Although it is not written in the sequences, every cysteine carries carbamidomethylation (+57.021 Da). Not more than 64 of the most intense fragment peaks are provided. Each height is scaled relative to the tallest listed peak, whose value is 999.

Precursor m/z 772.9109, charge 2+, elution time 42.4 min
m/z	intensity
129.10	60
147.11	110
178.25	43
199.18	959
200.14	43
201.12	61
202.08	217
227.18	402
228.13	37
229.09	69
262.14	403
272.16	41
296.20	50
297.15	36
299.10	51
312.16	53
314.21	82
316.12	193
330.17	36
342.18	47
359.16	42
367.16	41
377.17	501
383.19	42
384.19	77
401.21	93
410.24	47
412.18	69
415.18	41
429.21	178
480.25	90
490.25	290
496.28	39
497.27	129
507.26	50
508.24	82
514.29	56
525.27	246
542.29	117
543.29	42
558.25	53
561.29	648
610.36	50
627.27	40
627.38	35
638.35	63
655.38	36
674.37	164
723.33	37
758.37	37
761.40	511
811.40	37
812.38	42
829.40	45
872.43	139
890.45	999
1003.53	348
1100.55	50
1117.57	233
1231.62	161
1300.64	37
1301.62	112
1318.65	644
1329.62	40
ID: LLSNNIESIAIDDK
Reliability: firm
Other candidates: none
Modifications: none; Formula: C66H113N17O25; Share of listed intensity explained: 87%; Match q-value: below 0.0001; Neutral mass: 1543.807 Da
Peak annotations: y8 890.45 | a2 199.18 | y5 561.29 | y12 1318.65 | y7 761.40 | y3 377.17 | y2 262.14 | b2 227.18 | y9 1003.53 | y4 490.25 | b5-17 525.27 | y10 1117.57 | internal SN 202.08 | internal SNN 316.12 | internal LSNN 429.21 | y6 674.37 | y11 1231.62 | y8-18 872.43 | b5 542.29 | y12-17 1301.62 | y1 147.11 | b3 314.21 | internal NN 229.09 | b6-17 638.35 | internal LS 201.12 | y1-18 129.10 | internal IES-18 312.16 | b3-18 296.20 | y10-17 1100.55 | internal NNI 342.18 | b4-18 410.24 | internal NI-28 200.14 | y3-18 359.16 | internal SIA 272.16 | internal AIDD 415.18 | y12-18 1300.64 | internal NI 228.13 | b6 655.38 | internal IES 330.17 | a6 627.38

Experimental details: The material is from Prevotella intermedia ATCC 25611 = DSM 20706. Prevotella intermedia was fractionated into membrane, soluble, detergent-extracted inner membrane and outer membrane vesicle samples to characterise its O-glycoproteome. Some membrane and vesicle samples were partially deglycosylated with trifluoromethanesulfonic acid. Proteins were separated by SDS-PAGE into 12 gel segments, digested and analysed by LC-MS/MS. Sample conditions: strain: ATCC 25611. The proteins underwent trypsin digestion. Source instrument: Orbitrap Fusion Lumos.